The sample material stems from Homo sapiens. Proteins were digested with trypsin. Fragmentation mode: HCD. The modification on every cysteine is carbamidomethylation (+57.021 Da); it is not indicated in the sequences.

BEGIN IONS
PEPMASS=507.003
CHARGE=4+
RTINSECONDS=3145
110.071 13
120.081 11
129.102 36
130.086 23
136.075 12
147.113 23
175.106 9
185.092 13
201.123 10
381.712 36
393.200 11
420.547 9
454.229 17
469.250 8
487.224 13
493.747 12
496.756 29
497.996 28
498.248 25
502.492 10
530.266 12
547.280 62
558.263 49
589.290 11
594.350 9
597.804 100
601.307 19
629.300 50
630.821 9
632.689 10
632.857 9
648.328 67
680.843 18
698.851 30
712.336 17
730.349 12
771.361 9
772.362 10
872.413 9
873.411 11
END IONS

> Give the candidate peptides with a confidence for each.
DSRGAAATTTTTEHRFFR
Conf.: 99%

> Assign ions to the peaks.
y9++ 597.804, y10++ 648.328, y8++ 547.280, b7 629.300, b6 558.263, y5++ 381.712, y11++ 698.851, y7++ 496.756, a7 601.307, b8-H2O 712.336, b5 487.224, Imm-H 110.071, b8 730.349, a6 530.266, y9-NH3++ 589.290, Imm-F 120.081, y3 469.250

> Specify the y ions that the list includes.
y3, y5, y7, y8, y9, y10 and y11.